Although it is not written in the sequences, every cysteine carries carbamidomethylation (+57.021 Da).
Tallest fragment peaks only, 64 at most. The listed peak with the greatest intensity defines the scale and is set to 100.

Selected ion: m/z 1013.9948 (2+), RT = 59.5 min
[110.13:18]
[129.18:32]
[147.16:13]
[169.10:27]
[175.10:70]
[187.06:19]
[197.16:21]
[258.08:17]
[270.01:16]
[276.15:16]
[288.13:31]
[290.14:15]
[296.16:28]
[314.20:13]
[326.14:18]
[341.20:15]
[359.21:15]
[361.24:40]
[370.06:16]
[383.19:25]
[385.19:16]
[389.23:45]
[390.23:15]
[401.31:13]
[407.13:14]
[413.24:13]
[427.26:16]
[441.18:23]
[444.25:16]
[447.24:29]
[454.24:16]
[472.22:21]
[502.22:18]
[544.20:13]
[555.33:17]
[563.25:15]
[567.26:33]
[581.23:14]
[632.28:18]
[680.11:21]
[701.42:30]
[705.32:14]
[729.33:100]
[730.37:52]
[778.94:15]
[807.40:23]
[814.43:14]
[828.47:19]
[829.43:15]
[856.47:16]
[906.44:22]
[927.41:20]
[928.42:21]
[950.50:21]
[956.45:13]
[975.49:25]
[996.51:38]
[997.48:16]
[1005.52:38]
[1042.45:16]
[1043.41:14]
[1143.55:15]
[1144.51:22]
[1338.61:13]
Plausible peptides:
  GETLAFAGHTDVVPAGDVDR: very strong, 99%
Chemical formula: C87H135N25O31; Mass error: -0.3 ppm; Intensity explained: 43%; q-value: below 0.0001; Stretches of unproven order: G1-E2, F6-H9, A15-D17
Annotated peaks:
729.33  y7
175.10  y1
730.37  y7 isotope
389.23  y3
288.13  b3
169.10  b2-H2O
383.19  b4-H2O
472.22  b5
927.41  y9
187.06  b2
828.47  y8
632.28  y6
110.13  imm(H)
444.25  a5
454.24  b5-H2O
270.01  b3-H2O
1042.45  y10
856.47  a9
1143.55  y11
290.14  y2
390.23  y3 isotope
544.20  y5-NH3
401.31  b4

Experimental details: Sampled organism(s): Salmonella phage SPN3US. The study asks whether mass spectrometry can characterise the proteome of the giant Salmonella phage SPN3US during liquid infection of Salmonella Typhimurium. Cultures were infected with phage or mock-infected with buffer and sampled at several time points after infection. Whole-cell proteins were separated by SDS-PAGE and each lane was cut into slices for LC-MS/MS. The sample: material: cells; medium: M9CA medium with glucose. Enzyme: trypsin. Instrument = Orbitrap Fusion Lumos. Fragment m/z values are accurate only to about 0.5.